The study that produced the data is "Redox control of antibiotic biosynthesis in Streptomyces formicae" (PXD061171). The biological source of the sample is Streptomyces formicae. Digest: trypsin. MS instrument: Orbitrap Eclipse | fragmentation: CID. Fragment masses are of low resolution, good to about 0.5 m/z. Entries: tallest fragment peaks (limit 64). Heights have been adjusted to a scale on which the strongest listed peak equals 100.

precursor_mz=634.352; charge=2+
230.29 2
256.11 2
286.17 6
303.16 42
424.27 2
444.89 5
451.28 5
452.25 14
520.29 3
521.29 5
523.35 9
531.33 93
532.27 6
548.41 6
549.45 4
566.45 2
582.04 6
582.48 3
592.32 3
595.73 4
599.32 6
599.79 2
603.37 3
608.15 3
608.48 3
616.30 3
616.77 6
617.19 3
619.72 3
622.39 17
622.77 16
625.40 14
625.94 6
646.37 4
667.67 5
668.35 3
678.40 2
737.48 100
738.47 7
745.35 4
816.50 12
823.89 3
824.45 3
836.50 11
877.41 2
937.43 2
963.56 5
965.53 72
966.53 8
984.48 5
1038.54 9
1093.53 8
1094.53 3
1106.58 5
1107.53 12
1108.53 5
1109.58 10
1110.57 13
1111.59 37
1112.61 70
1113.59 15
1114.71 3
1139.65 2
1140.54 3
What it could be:
1) [+304.2071]-FAVDVEQR | 99%
Elemental formula: C50[13C]7H91N13[15N]2O17; Bond coverage: 7 of 7; Taxon: Streptomyces formicae; Peptide ends: one end was not made by the enzyme; Order not fixed by the main ion series: none
Peak labels: 286.17: y2-NH3; 303.16: y2; 424.27: a1; 452.25: b1; 523.35: b2; 531.33: y4; 532.27: y4 13C; 622.39: b3; 625.40: p-H2O^2; 646.37: y5; 737.48: b4; 738.47: b4 13C; 745.35: y6; 816.50: y7; 836.50: b5; 965.53: b6; 966.53: b6 13C; 1093.53: b7; 1094.53: b7 13C